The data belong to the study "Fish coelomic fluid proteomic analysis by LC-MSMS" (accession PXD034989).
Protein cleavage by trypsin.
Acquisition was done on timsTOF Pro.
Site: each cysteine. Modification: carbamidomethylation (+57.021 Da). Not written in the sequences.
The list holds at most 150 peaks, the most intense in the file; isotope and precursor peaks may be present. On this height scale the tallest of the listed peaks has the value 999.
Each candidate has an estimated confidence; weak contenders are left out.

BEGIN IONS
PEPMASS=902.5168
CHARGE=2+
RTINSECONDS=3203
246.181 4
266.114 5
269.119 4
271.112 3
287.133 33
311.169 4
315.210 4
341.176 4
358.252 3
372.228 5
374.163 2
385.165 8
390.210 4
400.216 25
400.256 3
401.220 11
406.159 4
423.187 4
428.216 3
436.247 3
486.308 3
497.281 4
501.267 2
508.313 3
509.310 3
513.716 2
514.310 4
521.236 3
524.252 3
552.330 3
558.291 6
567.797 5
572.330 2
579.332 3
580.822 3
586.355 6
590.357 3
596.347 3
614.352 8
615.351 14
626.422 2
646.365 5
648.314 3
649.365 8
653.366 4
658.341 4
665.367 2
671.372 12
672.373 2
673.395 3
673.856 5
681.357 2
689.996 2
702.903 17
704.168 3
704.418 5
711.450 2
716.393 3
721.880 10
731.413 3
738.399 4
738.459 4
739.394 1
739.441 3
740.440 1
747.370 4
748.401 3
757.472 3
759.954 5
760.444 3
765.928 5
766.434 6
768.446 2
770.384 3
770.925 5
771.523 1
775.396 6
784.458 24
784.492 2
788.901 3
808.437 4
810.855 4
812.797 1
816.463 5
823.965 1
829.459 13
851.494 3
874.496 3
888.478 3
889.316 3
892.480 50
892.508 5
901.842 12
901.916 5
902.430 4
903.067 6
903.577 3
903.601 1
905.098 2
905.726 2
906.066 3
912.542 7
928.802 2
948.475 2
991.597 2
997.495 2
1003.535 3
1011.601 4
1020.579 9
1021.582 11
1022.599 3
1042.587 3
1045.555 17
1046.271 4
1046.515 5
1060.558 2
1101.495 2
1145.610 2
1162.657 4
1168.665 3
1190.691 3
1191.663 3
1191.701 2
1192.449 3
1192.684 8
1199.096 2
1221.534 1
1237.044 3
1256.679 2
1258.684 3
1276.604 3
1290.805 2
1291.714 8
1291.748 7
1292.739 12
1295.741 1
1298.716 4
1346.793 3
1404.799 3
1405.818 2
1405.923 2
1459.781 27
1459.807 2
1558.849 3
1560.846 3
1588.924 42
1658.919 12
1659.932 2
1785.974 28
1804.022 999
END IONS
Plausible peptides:
#1 SQAIITGLKPGTEYVVK (confident, 99%)
Modified residues: none; Calculated mass: 1803.0142 Da; Matched intensity: 75%; Backbone bonds with an ion: 13 of 16; Stretches of unproven order: S1-Q2, P10-G11, T12-E13
Marked peaks: 246.181 (y2); 269.119 (b3-H2O); 287.133 (b3); 400.216 (b4); 401.220 (b4 M+1); 508.313 (y4); 586.355 (a6); 596.347 (b6-H2O); 614.352 (b6); 646.365 (y12++); 653.366 (b7-H2O); 671.372 (b7); 672.373 (b7 M+1); 702.903 (y13++); 721.880 (b14-NH3++); 738.399 (y6); 766.434 (b8-H2O); 770.925 (b15-H2O++); 784.458 (b8); 829.459 (b16++); 892.480 (y8); 912.542 (b9); 991.597 (b10-H2O); 1003.535 (y9-NH3); 1020.579 (y9); 1021.582 (y9 M+1); 1190.691 (y11); 1191.701 (y11 M+1); 1291.714 (y12); 1404.799 (y13); 1459.781 (b14); 1558.849 (b15); 1588.924 (y15); 1804.022 (parent)